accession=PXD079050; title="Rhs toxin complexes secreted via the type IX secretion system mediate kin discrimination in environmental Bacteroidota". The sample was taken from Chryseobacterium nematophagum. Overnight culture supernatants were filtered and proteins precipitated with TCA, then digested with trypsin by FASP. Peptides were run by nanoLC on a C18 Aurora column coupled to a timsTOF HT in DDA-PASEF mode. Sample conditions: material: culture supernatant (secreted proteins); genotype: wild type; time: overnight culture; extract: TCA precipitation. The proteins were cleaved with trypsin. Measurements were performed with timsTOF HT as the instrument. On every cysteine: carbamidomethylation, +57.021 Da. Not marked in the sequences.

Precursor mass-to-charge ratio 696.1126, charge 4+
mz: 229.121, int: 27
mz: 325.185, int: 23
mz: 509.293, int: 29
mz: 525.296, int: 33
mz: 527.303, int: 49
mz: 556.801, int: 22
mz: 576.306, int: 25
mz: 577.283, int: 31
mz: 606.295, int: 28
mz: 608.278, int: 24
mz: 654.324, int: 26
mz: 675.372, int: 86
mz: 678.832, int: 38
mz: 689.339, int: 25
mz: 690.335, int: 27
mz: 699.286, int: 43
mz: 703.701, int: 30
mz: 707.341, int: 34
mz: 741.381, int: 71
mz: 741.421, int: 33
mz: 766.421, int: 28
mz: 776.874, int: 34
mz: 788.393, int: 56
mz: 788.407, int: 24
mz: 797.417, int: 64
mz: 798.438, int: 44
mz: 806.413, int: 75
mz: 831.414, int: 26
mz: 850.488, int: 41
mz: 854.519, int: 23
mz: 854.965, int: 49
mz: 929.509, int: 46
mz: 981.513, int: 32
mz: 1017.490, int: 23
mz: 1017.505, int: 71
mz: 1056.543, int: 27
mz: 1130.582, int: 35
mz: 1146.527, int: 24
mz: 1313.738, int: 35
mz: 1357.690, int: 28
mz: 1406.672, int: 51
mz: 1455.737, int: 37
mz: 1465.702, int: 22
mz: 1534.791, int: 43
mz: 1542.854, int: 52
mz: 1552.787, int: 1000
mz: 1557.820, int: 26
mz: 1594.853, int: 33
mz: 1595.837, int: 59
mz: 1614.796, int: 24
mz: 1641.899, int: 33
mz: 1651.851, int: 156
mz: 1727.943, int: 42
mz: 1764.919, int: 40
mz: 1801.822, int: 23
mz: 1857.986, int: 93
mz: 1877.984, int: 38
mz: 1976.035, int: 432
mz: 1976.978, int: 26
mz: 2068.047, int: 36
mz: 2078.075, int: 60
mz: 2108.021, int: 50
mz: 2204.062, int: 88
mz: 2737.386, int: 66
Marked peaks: y6+ at 741.421, y7+ +I at 854.519, y9++ +EE at 556.801, y11++ +ED at 678.832, y12+ +V at 1455.737, y13+ +P at 1552.787, y14+ +V at 1651.851, y15+ +I at 1764.919, y17+ +PN at 1976.035, b6+ at 675.372, b7+ +M at 806.413, b9+ +PN at 1017.505, b10+ +I at 1130.582, y13-H2O+ at 1534.791, b7-H2O+ at 788.407, internal VE at 229.121, internal PNI at 325.185, internal PVEDEE at 699.286
Assignment: VTVVEFMPNIVPVEDEEISKHLEK
Conf.: 0.90
Modifications: none
Molecular formula: C125H201N29O40S
Mass error: -3.4 ppm
Matched intensity: 55%
Bonds covered: 10 of 23
Precursor neutral mass: 2780.421 Da
Order not shown by the fragments: V1-F6, P8-N9, E14-D15, S19-K24